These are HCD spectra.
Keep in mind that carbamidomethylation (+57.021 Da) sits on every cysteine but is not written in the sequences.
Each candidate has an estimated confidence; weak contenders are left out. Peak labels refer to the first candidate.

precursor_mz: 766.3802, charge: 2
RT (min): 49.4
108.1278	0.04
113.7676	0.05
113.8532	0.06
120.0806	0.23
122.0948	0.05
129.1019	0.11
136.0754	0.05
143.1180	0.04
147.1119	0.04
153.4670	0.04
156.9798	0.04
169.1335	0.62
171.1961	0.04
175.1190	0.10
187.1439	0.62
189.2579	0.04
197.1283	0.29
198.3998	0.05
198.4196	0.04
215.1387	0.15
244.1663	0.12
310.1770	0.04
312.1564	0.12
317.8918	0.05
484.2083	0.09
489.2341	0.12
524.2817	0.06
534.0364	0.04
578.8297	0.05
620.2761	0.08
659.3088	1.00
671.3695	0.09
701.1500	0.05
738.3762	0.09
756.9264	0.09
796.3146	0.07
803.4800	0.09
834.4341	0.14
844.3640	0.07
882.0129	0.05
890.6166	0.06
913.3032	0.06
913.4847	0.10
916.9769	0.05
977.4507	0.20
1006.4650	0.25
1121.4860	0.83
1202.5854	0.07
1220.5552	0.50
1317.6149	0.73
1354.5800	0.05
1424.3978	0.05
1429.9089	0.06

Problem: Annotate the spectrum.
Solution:
imm. F 120.08
imm. Y 136.08
y1 175.12
a2 187.14
b2-H2O 197.13
b2 215.14
PVD internal 312.16
y4 524.28
y11^2 659.31
y8 1006.47
y9 1121.49
y10 1220.56
y11 1317.61

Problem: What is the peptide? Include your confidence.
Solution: TIPVDGDYFTFTR (confidence 90%)

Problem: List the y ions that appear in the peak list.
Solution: y1, y4, y8, y9, y10 and y11.

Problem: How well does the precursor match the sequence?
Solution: From the calculated m/z, 766.3750, an error of +6.8 ppm follows.

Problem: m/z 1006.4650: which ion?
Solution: Assignment for m/z 1006.4650: y8, i.e. the last 8 residues (GDYFTFTR), charge 1+.

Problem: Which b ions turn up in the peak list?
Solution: b2.